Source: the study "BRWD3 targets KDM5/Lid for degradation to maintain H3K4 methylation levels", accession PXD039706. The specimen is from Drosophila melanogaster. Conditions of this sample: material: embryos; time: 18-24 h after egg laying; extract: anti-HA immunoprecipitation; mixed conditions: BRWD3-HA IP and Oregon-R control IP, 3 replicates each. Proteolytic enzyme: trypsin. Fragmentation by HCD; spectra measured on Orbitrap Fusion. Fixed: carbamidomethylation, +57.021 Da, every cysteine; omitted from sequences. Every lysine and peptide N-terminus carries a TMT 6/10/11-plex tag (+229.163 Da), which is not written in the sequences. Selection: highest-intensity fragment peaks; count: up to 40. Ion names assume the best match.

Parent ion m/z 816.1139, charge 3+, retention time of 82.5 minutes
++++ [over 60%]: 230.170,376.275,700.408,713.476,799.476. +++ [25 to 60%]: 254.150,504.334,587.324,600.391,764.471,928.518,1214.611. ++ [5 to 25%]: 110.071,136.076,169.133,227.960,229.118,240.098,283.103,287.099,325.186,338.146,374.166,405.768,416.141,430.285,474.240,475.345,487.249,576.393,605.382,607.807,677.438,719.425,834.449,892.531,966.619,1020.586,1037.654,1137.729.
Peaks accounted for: 376.275 = y1 +K, 504.334 = y3 +GA, 605.382 = y4 +T, 719.425 = y5 +N, 834.449 = y6 +D, 430.285 = b2 +IS, 600.391 = b4 +LG, 713.476 = b5 +L, 966.619 = b8 +PVG, 1037.654 = b9 +A, 254.150 = internal PVG, 325.186 = internal PVGA, 230.170 = whole tag
Peptide call: ISLGLPVGAVMNCADNTGAK
Estimated probability: 0.99
Could also be: none
Modifications: only the fixed ones
Formula: C99[13C]8H182N26[15N]2O32S2
Monoisotopic mass: 2445.3125 Da
Precursor error: +3.0 ppm
Bonds covered: 10 of 19
Neutral mass: 2445.320 Da
Order not fixed by the main ion series: I1-S2, L3-G4, P6-G8, V10-A14, G18-A19